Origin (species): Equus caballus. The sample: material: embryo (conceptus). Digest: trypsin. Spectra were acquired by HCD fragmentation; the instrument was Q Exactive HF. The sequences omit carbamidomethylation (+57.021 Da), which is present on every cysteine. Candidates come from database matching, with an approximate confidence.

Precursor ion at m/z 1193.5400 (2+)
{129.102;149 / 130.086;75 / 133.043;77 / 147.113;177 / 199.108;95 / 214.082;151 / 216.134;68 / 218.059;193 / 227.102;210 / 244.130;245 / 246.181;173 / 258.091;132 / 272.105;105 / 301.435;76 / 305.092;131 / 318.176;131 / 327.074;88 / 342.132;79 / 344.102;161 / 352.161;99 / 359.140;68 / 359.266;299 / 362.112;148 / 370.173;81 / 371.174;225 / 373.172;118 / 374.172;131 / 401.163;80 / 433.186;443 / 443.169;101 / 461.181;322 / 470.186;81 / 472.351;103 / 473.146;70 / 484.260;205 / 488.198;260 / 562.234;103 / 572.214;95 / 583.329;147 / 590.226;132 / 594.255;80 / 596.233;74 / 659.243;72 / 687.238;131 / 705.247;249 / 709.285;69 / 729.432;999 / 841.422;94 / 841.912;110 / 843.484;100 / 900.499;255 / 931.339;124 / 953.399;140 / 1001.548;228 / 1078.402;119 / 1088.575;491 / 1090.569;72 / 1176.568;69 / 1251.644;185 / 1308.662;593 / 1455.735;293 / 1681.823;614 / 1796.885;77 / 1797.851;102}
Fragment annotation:
mz,ion
129.102,y1-H2O
130.086,y1-NH3
133.043,immonium C(cam)
147.113,y1
199.108,internal PE-CO
218.059,b2
227.102,internal PE
244.130,internal SGV
246.181,y2
258.091,internal PC
305.092,b3
342.132,internal EDP
344.102,b4-H2O
359.266,y3
362.112,b4
370.173,internal TGNP
371.174,internal PCI
373.172,internal SGVE
374.172,internal PEF
433.186,a5
443.169,b5-H2O
461.181,b5
472.351,y4
484.260,internal PCIL
572.214,b6-H2O
583.329,internal PCILV
590.226,b6
594.255,internal PEFGY
687.238,b7-H2O
705.247,b7
729.432,y6
841.422,y15^2
843.484,y7
900.499,y8
931.339,b9
1001.548,y9
1078.402,b10
1088.575,y10
1251.644,y11
1308.662,y12
1455.735,y13
1681.823,y15
Interpretation: GCSGVEDPEFGYSTGNPCILVK (secure)
Mods: only the fixed ones
Molecular formula: C102H156N26O36S2
Calculated monoisotopic mass: 2385.0617 Da
Precursor mass error: +1.6 ppm
Share of listed intensity explained: 81%
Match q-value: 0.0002
Precursor neutral mass: 2385.065 Da